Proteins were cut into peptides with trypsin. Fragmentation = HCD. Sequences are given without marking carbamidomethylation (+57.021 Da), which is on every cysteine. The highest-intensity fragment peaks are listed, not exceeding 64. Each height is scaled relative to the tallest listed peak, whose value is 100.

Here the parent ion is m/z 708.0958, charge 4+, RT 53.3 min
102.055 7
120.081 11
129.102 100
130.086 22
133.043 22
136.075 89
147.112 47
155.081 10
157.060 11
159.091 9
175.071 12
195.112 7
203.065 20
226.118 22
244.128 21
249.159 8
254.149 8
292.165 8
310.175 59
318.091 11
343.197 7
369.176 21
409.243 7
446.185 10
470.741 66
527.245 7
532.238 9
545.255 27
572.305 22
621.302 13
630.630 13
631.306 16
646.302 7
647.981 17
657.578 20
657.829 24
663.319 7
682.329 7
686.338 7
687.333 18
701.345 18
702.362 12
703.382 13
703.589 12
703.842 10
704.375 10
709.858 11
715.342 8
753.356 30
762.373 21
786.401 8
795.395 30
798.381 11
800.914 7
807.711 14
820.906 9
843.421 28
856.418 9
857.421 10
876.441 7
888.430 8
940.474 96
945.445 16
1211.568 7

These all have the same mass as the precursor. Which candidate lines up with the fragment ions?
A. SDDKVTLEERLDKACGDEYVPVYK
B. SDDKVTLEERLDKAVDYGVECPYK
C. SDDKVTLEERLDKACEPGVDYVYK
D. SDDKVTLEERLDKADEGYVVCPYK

SDDKVTLEERLDKACEPGVDYVYK, candidate C. A count of matched b and y ions gives 16 for A, 14 for B, 25 for C and 14 for D.

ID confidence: secure
Fragment assignments: 147.112 = y1 +K; 310.175 = y2 +Y; 409.243 = y3 +V; 572.305 = y4 +Y; 687.333 = y5 +D; 786.401 = y6 +V; 843.421 = y7 +G; 940.474 = y8 +P; 470.741 = y8²⁺; 647.981 = y16³⁺; 762.373 = y19³⁺ +TLE; 795.395 = y20³⁺ +V; 876.441 = y22³⁺ +DK; 657.578 = y22⁴⁺; 686.338 = y23⁴⁺ +D; 203.065 = b2 +SD; 318.091 = b3 +D; 446.185 = b4 +K; 545.255 = b5 +V; 646.302 = b6 +T; 888.430 = b8 +LE; 701.345 = b12²⁺; 800.914 = b14²⁺ +KA; 945.445 = b16²⁺ +CE; 630.630 = b16³⁺; 753.356 = b20³⁺; 807.711 = b21³⁺ +Y; 129.102 = y1-H2O; 130.086 = y1-NH3; 292.165 = y2-H2O; 527.245 = b5-H2O; 175.071 = a2; 703.589 = precursor-H2O⁴⁺; 703.842 = precursor-NH3⁴⁺; 155.081 = int. PG; 244.128 = int. DK; 254.149 = int. PGV; 343.197 = int. DKV; 369.176 = int. PGVD; 532.238 = int. PGVDY; 631.306 = int. PGVDYV; 102.055 = imm. E; 133.043 = imm. C(cam); 136.075 = imm. Y; 657.829 = y22⁴⁺ iso1